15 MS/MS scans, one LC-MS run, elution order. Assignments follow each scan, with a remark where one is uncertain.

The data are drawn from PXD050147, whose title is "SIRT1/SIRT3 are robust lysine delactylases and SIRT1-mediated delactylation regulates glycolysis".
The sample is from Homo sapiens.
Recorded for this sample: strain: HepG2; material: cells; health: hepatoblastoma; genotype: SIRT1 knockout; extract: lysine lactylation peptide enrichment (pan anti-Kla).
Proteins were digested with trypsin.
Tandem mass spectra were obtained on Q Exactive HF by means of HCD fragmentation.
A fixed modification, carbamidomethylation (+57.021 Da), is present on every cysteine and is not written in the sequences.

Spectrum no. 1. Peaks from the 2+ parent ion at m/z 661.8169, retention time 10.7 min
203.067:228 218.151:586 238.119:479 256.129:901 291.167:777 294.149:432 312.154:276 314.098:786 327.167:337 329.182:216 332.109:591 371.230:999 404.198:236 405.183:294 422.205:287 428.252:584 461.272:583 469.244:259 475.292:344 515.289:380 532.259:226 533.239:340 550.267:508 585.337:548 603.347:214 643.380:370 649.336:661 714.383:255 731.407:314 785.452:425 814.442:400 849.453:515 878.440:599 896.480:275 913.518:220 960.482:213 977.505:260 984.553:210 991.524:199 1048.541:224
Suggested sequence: DSEIM(ox)QQK(lac)QK (moderate, 70%); or DSEIM(ox)QQKQK(lac) (very weak, 15%)
The site of the modification is ambiguous.
Protein's organism: Homo sapiens; Neutral mass: 1321.619 Da
Fragment assignments for the leading candidate: 203.07: b2 | 314.10: b3-H2O | 332.11: b3 | 475.29: y3 | 585.34: y4-H2O | 603.35: y4 | 714.38: y5-NH3 | 731.41: y5 | 814.44: y6-CH4SO | 878.44: y6 | 991.52: y7

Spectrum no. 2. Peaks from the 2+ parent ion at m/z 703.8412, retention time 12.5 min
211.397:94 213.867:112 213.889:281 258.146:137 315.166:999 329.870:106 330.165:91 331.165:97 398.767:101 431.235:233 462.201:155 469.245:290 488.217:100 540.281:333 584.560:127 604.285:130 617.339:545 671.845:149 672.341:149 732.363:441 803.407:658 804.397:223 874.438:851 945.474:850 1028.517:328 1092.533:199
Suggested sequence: GGK(lac)M(ox)AAADSVQQR (moderate, 75%)
Neutral mass: 1405.668 Da
Fragment assignments: 258.15: internal-GK(lac) | 315.17: b3 | 431.24: y3 | 462.20: b4 | 540.28: b6-CH4SO | 617.34: y5 | 732.36: y6 | 803.41: y7 | 874.44: y8 | 945.47: y9 | 1028.52: y10-CH4SO

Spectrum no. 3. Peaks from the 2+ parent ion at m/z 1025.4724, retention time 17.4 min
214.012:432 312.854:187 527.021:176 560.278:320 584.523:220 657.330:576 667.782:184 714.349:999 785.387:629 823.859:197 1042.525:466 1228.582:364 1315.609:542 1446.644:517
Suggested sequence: TTQSGQMSGEGK(lac)AGPPGGSSR via the M+1 peak (weak, 40%)
Neutral mass: 2048.930 Da (M+1 peak)
Fragment assignments: 560.28: y6 | 657.33: y7 | 714.35: y8 | 785.39: y9 | 1042.53: y11 | 1228.58: y13 | 1315.61: y14 | 1446.64: y15

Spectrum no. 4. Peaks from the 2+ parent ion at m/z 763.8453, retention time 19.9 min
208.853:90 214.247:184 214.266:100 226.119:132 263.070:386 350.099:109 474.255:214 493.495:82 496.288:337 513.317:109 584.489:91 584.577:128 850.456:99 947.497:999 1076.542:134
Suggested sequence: M(ox)DSTEPPYSQK(lac)R (very weak, 35%)
Neutral mass: 1525.676 Da
Fragment assignments: 263.07: b2 | 350.10: b3 | 474.26: y7²⁺ | 850.46: y6 | 947.50: y7 | 1076.54: y8

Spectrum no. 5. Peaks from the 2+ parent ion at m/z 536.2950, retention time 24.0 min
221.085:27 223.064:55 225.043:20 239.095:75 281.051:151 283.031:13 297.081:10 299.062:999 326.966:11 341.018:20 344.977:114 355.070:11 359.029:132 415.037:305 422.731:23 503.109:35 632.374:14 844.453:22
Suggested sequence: LNPDGK(lac)SIR (very weak, 35%)
Neutral mass: 1070.575 Da
Fragment assignments: 422.73: y7²⁺ | 632.37: y5 | 844.45: y7

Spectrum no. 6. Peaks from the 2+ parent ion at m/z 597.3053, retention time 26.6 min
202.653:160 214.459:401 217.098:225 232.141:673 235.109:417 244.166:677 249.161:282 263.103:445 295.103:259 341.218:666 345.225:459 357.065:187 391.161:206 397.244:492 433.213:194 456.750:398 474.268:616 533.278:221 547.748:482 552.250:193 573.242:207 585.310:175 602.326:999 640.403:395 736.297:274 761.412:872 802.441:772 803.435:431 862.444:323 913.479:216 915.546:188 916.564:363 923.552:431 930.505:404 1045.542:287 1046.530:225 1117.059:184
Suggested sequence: FDQK(lac)QELGR via the M+1 peak (strong, 90%)
Chemical formula: C51H81N15O18; Intensity explained: 39%; Cleavages seen: 6 of 8; Protein's organism: Homo sapiens; Neutral mass: 1192.596 Da (M+1 peak); Residues whose order the peaks leave open: F1-D2, G8-R9
Fragment assignments: 232.14: y2 | 235.11: a2 | 263.10: b2 | 345.23: y3 | 391.16: b3 | 456.75: y7-H2O²⁺ | 474.27: y4 | 602.33: y5 | 802.44: y6 | 913.48: y7-NH3 | 930.51: y7

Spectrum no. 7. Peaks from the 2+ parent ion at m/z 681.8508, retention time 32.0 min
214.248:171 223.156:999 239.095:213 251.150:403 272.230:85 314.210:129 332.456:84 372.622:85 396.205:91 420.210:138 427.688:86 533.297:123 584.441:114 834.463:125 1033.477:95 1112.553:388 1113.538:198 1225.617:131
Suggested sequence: HIYDTK(lac)LGTDK (strong, 90%)
Chemical formula: C60H95N15O21; Intensity explained: 69%; Cleavages seen: 5 of 10; Protein's organism: Homo sapiens; Neutral mass: 1361.687 Da; Residues whose order the peaks leave open: Y3-D4, T5-K6, G8-K11
Fragment assignments: 223.16: a2 | 251.15: b2 | 314.21: internal-K(lac)L | 396.21: b3-H2O | 420.21: y4 | 533.30: y5 | 834.46: y7 | 1112.55: y9 | 1225.62: y10

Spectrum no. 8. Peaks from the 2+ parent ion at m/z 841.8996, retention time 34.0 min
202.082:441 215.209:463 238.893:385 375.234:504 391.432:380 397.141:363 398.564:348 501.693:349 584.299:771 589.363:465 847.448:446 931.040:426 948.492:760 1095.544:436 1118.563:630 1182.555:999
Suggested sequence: GLNSESM(ox)TEETLK(lac)R (weak, 40%)
Neutral mass: 1681.785 Da
Fragment assignments: 202.08: internal-NS | 375.23: y2 | 589.36: y4 | 847.45: y6 | 948.49: y7 | 1095.54: y8 | 1118.56: y9-CH4SO | 1182.56: y9

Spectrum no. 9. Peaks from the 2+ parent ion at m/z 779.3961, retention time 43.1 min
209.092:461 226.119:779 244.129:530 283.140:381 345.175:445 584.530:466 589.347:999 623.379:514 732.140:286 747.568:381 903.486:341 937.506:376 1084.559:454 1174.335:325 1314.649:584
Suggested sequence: DKTEFAQDK(lac)YIK (very weak, 30%); or DKTEFAQDKYIK(lac) (very weak, 5%)
The site of the modification is ambiguous.
Neutral mass: 1556.778 Da
Fragment assignments for the leading candidate: 226.12: b2-H2O | 244.13: b2 | 345.18: b3 | 623.38: y4 | 937.51: y7 | 1084.56: y8 | 1314.65: y10

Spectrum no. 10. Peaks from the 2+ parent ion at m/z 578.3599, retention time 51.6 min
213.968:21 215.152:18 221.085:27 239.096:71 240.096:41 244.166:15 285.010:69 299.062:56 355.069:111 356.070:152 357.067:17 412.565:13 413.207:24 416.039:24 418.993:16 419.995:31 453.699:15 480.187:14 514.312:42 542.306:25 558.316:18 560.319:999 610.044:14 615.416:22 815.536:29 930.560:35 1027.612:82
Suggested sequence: KPDK(lac)LTILR (weak, 40%)
Neutral mass: 1154.705 Da
Fragment assignments: 514.31: y8²⁺ | 615.42: y5 | 815.54: y6 | 930.56: y7 | 1027.61: y8

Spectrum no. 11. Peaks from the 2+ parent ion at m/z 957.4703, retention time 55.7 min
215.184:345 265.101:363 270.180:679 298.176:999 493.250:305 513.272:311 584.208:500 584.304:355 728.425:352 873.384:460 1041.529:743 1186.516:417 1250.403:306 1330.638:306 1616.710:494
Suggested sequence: PK(lac)SQACEPSEPEIEIK (weak, 40%)
Neutral mass: 1912.926 Da
Fragment assignments: 270.18: a2 | 298.18: b2 | 513.27: b4 | 584.30: b5 | 728.43: y6 | 873.38: b7 | 1041.53: y9 | 1186.52: b10 | 1330.64: y11

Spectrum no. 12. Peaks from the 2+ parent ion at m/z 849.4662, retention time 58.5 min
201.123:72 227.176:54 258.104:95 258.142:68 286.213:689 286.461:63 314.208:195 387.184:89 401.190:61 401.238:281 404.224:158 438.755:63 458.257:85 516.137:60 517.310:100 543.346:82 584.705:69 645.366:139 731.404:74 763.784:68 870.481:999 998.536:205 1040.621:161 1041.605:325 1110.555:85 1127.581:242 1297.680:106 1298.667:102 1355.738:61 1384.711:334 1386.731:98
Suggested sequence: K(lac)LSGLEQPQGALQTR (strong, 90%)
Chemical formula: C72H124N22O25; Intensity explained: 73%; Cleavages seen: 9 of 14; Protein's organism: Homo sapiens; Neutral mass: 1696.918 Da; Residues whose order the peaks leave open: K1-L2, P8-Q9, G10-A11, Q13-R15
Fragment assignments: 201.12: internal-LS | 258.14: internal-LSG | 286.21: a2 | 314.21: b2 | 387.18: internal-SGLE | 401.24: b3 | 404.22: y3 | 458.26: b4 | 517.31: y4 | 645.37: y6 | 870.48: y8 | 998.54: y9 | 1110.56: y10-NH3 | 1127.58: y10 | 1297.68: y12 | 1384.71: y13

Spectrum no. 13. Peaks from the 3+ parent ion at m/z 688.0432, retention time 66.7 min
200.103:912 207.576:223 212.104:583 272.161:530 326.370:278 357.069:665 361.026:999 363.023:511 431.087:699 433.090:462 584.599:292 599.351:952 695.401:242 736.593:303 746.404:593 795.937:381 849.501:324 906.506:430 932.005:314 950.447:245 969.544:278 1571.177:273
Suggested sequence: AQAK(lac)VGSLDNVGHLPAGGAVK via the M+1 peak (weak, 40%)
Neutral mass: 2061.108 Da (M+1 peak)
Fragment assignments: 200.10: b2 | 599.35: y7 | 695.40: y8-NH3 | 746.40: y16²⁺ | 795.94: y17²⁺ | 849.50: y9 | 906.51: y10

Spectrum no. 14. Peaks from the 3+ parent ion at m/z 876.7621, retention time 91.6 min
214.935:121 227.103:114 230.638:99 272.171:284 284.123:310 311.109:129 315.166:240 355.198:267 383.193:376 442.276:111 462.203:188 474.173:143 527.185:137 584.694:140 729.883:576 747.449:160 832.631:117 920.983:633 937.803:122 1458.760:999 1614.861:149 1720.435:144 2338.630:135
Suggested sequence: NSLM(ox)YYPEGVPDEEQLFK(lac)KPR (very weak, 25%); or NSLM(ox)YYPEGVPDEEQLFKK(lac)PR (very weak, 15%)
The site of the modification is ambiguous.
Neutral mass: 2627.264 Da
Fragment assignments for the leading candidate: 227.10: internal-PE | 272.17: y2 | 284.12: internal-PEG | 311.11: internal-M(ox)Y | 315.17: b3 | 383.19: internal-PEGV | 462.20: b4 | 474.17: internal-M(ox)YY | 729.88: y11²⁺ | 747.45: y5 | 920.98: y15²⁺ | 1458.76: y11 | 1614.86: y13

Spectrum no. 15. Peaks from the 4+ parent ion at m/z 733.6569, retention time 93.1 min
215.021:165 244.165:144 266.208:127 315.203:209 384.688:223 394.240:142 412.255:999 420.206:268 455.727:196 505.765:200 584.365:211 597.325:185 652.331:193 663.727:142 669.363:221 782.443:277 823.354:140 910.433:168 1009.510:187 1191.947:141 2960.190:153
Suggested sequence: K(lac)AVEMHAAVIAAVKPLSSSSVLQEPPAK via the M+1 peak (weak, 40%)
Neutral mass: 2930.598 Da (M+1 peak)
Fragment assignments: 244.17: a2 | 315.20: y3 | 384.69: b6²⁺ | 412.26: y4 | 420.21: b7²⁺ | 455.73: b8²⁺ | 597.33: b11²⁺ | 652.33: y6-NH3 | 669.36: y6 | 782.44: y7 | 910.43: b8 | 1009.51: b9